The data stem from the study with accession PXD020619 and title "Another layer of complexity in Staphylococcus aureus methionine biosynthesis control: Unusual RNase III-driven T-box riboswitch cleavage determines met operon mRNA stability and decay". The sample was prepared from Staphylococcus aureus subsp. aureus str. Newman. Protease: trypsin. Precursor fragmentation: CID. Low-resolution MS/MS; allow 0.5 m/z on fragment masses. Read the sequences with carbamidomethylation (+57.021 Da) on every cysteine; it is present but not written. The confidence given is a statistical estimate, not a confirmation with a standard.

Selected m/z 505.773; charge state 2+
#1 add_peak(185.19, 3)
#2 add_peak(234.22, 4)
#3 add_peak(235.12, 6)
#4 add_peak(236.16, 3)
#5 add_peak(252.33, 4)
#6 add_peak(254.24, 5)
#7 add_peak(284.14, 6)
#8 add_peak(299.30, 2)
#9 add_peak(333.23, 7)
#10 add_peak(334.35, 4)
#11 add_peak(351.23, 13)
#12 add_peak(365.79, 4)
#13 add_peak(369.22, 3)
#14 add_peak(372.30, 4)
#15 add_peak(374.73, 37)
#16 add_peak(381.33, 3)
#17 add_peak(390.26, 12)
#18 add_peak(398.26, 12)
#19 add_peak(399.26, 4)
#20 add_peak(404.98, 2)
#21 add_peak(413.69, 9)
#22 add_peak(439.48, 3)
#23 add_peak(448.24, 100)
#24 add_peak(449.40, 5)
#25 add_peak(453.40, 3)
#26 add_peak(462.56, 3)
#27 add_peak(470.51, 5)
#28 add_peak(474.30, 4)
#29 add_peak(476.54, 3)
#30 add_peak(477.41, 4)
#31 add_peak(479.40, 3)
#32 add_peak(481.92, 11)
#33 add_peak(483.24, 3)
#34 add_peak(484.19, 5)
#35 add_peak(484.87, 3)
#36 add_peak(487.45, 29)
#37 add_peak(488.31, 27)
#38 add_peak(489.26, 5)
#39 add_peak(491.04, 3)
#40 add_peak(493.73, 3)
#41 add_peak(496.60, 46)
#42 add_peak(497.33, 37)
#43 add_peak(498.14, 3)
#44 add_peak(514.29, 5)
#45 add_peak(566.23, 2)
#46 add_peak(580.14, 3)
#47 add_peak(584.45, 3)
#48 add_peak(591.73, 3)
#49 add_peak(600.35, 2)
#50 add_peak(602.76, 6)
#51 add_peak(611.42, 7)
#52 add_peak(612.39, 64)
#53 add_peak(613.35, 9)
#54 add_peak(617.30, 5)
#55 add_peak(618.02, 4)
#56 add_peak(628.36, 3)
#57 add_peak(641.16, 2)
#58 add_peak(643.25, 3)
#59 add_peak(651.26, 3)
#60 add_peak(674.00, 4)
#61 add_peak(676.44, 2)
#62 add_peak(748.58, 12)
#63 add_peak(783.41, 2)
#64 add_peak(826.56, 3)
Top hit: DFK[Label:13C(6)15N(2)]DVVNR[Label:13C(6)15N(4)]
Estimated probability: 0.99
Calculated mass: 1009.5312 Da; Explained intensity: 58%; Backbone bonds with an ion: 7 of 7; Protein's organism: Staphylococcus aureus
Fragment ions: 185.19 [y1], 235.12 [a2], 299.30 [y2], 374.73 [y6^2], 398.26 [y3], 399.26 [b3], 413.69 [b7^2], 448.24 [y7^2], 496.60 [parent-H2O^2], 497.33 [y4], 498.14 [y4 13C], 514.29 [b4], 612.39 [y5], 613.35 [b5], 748.58 [y6], 826.56 [b7]